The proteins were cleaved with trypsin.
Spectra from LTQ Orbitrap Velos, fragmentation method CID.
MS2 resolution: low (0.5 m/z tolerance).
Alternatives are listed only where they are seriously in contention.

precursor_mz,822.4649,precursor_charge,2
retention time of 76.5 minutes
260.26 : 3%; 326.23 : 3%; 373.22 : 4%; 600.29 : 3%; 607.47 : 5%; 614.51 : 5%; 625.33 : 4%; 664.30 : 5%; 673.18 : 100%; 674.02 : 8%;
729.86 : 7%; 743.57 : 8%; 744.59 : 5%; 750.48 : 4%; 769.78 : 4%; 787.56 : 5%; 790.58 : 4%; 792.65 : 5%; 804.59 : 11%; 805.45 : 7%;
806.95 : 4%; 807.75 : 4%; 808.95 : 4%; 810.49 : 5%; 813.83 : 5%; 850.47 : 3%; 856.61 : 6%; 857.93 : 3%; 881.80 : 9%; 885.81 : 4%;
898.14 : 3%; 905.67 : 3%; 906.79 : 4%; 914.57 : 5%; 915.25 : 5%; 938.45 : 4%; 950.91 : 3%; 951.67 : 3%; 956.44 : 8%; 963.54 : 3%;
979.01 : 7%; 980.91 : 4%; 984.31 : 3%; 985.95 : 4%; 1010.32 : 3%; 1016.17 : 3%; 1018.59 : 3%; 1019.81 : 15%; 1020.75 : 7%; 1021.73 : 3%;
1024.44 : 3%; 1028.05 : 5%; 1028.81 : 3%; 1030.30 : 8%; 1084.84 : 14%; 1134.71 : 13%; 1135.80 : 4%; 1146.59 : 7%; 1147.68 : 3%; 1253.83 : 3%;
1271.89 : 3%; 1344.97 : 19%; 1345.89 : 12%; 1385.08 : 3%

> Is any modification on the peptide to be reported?
No.

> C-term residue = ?
Lysine, written K.

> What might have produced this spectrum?
EGLPLDYLEQLLLK (99%)

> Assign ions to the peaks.
y2: 260.26
y3: 373.22
b6-18: 607.47
y5: 614.51
b6: 625.33
y11^2: 673.18
y6: 743.57
y7: 856.61
y8: 1019.81
y8 13C: 1020.75
y9: 1134.71
y9 13C: 1135.80
y11: 1344.97
y11 13C: 1345.89

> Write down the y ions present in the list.
y2, y3, y5, y6, y7, y8, y9 and y11.

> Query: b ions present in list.
b6.